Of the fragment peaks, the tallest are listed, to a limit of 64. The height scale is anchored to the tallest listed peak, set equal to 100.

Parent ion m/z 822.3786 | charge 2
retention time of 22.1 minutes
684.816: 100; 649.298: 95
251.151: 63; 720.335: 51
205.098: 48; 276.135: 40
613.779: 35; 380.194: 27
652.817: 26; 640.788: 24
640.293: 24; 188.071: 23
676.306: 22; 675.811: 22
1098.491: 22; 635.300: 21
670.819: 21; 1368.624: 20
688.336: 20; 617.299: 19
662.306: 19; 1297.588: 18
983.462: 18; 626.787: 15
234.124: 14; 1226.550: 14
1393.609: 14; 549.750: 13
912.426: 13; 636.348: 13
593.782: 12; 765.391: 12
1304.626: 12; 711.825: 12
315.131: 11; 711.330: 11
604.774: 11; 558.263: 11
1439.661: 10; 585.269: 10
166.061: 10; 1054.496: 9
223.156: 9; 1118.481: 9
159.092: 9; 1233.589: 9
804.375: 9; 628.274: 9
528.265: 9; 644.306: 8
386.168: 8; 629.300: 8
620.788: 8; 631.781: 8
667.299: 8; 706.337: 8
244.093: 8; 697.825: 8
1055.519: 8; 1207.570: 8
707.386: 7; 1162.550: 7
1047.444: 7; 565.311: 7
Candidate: LHEGKAEM[Oxidation]ADQAAAW
Reliability: almost certain
Modifications: oxidation on M8
Chemical formula: C70H106N20O24S
Monoisotopic mass: 1642.7410 Da
Mass error: +1.0 ppm
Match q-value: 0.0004
Observed mass: 1642.743 Da
What each peak is:
684.816: 100 b13²⁺; 649.298: 95 b12²⁺
251.151: 63 b2; 720.335: 51 b14²⁺
205.098: 48 y1; 276.135: 40 y2
613.779: 35 b11²⁺; 380.194: 27 b3
652.817: 26 none; 640.788: 24 b12-NH3²⁺
640.293: 24 b12-H2O²⁺; 188.071: 23 none
676.306: 22 b13-NH3²⁺; 675.811: 22 b13-H2O²⁺
1098.491: 22 b10; 635.300: 21 none
670.819: 21 none; 1368.624: 20 b13
688.336: 20 none; 617.299: 19 none
662.306: 19 none; 1297.588: 18 b12
983.462: 18 b9; 626.787: 15 none
234.124: 14 none; 1226.550: 14 b11
1393.609: 14 y13; 549.750: 13 b10²⁺
912.426: 13 b8; 636.348: 13 b6
593.782: 12 none; 765.391: 12 b7
1304.626: 12 b13-CH4SO; 711.825: 12 b14-NH3²⁺
315.131: 11 int(ADQ); 711.330: 11 b14-H2O²⁺
604.774: 11 b11-H2O²⁺; 558.263: 11 none
1439.661: 10 b14; 585.269: 10 none
166.061: 10 none; 1054.496: 9 none
223.156: 9 a2; 1118.481: 9 none
159.092: 9 imm W; 1233.589: 9 b12-CH4SO
804.375: 9 none; 628.274: 9 none
528.265: 9 none; 644.306: 8 none
386.168: 8 int(ADQA); 629.300: 8 none
620.788: 8 none; 631.781: 8 none
667.299: 8 none; 706.337: 8 none
244.093: 8 int(DQ); 697.825: 8 none
1055.519: 8 none; 1207.570: 8 none
707.386: 7 none; 1162.550: 7 b11-CH4SO
1047.444: 7 none; 565.311: 7 b5

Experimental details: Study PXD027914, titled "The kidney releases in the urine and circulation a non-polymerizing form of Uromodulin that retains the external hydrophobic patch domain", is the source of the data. In terms of species, the sample is from Homo sapiens. Sample conditions: method: Orbitrap Fusion Lumos, chymotrypsin digest, EThcD. Digestion enzyme: chymotrypsin. The peptide ions were fragmented by HCD.